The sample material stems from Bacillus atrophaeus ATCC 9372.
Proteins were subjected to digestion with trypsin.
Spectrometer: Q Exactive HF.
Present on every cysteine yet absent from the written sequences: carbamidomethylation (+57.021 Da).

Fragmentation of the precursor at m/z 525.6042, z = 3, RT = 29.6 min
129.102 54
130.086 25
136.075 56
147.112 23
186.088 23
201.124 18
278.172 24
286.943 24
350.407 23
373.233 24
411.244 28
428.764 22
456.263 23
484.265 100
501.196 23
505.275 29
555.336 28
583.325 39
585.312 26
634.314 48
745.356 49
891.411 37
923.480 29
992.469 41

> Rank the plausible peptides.
ARQQVTEQEMQVK
Match probability: 0.99

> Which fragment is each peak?
147.112 y1 | 505.275 y4 | 634.314 y5 | 891.411 y7 | 992.469 y8 | 484.265 b4 | 583.325 b5 | 129.102 y1-H2O | 130.086 y1-NH3 | 745.356 y6-NH3 | 923.480 b8-H2O | 456.263 a4